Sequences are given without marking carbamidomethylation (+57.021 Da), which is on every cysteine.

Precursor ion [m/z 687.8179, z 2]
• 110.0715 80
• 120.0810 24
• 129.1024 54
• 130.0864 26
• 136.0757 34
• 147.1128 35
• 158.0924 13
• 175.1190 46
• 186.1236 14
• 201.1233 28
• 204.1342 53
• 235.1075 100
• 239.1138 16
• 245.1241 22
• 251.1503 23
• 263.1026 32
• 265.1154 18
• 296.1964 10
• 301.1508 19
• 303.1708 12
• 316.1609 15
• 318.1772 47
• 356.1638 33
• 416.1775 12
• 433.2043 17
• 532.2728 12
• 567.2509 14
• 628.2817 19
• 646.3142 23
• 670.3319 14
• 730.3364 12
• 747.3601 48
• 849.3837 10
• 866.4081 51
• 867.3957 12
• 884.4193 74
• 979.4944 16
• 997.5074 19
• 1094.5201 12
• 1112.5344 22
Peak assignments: imm(H) = 110.0715, imm(F) = 120.0810, y1-H2O = 129.1024, y1-NH3 = 130.0864, y1 = 147.1128, y2-H2O = 186.1236, y2 = 204.1342, a2 = 235.1075, internal-HT = 239.1138, internal-LH = 251.1503, b2 = 263.1026, y3-NH3 = 301.1508, y3 = 318.1772, y4-NH3 = 416.1775, y4 = 433.2043, y5 = 532.2728, y6 = 646.3142, y7-NH3 = 730.3364, y7 = 747.3601, y8-H2O = 866.4081, y8-NH3 = 867.3957, y8 = 884.4193, y9-H2O = 979.4944, y9 = 997.5074, y10-H2O = 1094.5201, y10 = 1112.5344
Peptide candidates:
* DFN[Deamidated]LHTNVDNGK, near certain, 99%
PTMs: deamidation on N3
Chemical formula: C58H87N17O22
Precursor error: +0.1 ppm
Intensity explained: 75%
Cleavages seen: 10 of 11
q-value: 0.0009
Residues whose order the peaks leave open: D1-F2

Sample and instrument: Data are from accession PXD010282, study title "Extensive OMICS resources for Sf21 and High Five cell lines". Species listed for the study: Spodoptera frugiperda and Trichoplusia ni. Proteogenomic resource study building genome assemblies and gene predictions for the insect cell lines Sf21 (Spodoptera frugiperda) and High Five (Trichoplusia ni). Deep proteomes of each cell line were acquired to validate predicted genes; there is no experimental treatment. Sample conditions: strain: Sf21; material: cells; extract: tryptic peptides, high pH reversed-phase prefractionated; method: MaxQuant Andromeda peak list, HCD FTMS. Digested with trypsin. The peak lists were processed by MaxQuant, which moves fragments of known charge to their 1+ m/z.